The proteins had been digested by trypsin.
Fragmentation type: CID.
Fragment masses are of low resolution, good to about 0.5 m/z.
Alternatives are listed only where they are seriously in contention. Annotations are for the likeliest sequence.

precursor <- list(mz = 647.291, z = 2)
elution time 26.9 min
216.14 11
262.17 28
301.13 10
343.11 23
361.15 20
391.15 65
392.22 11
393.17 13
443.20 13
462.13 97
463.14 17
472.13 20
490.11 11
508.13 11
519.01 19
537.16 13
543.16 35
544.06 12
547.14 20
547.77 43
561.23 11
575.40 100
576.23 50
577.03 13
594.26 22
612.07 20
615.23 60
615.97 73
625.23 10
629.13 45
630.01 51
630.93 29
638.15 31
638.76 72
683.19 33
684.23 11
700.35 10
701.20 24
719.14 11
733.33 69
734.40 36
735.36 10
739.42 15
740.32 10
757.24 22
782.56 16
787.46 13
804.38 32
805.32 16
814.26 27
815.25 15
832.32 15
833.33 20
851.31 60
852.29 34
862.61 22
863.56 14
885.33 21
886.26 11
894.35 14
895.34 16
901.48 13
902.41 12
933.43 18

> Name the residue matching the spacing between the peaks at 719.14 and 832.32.
Gap: 113.18 | Match: leucine or isoleucine (L/I) | Residue mass: 113.08

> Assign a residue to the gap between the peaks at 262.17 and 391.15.
Taking the difference yields 128.98, in agreement with glutamate (E), residue mass 129.04.

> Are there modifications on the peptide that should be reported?
Yes, the following: carbamidomethylation on C3.

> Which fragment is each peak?
262.17 → y2
343.11 → b3-H2O
361.15 → b3
391.15 → y3
392.22 → y3 iso1
462.13 → y4
463.14 → y4 iso1
472.13 → b4-H2O
490.11 → b4
543.16 → b5-H2O
544.06 → b5-H2O iso1
561.23 → b5
575.40 → y5
576.23 → y5 iso1
638.15 → precursor-H2O++
701.20 → b7-H2O
719.14 → b7
733.33 → y7
734.40 → y7 iso1
804.38 → y8
805.32 → y8 iso1
814.26 → b8-H2O
815.25 → b8-H2O iso1
832.32 → b8
885.33 → b9-H2O
886.26 → b9-H2O iso1
933.43 → y9

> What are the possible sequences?
EAC(+57.02)EASALAESR
How sure: 0.99

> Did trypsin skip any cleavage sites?
Zero missed sites.

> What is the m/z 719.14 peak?
The ion b7 gives the peak at m/z 719.14; it corresponds to the first 7 residues (EACEASA), charge 1+.